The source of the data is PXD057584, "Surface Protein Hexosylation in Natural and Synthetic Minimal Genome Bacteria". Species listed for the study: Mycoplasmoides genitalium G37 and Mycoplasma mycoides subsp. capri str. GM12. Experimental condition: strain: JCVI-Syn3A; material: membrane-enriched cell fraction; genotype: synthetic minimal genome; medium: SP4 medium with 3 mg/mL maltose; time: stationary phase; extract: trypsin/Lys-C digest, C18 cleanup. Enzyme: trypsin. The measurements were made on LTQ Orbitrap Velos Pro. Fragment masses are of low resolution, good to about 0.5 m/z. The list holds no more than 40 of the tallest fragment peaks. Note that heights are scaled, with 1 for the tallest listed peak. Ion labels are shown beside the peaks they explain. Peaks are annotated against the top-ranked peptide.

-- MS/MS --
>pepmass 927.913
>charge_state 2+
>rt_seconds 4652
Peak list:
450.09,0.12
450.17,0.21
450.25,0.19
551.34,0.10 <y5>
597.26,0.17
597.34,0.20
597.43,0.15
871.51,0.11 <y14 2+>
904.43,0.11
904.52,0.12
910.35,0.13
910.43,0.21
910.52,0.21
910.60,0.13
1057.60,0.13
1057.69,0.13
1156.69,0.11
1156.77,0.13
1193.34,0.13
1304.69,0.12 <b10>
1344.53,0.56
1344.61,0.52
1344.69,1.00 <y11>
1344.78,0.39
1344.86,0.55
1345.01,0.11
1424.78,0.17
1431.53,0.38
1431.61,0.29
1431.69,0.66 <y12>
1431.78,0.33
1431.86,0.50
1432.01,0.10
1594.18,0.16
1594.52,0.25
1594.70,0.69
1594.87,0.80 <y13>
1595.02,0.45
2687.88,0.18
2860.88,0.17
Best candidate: IFYSPNC(cam)C(cam)YVFAEGK
How sure: probable, 90%
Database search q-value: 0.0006 | Cleavage: one end was not made by the enzyme | Order not shown by the fragments: P5-V10, F11-K15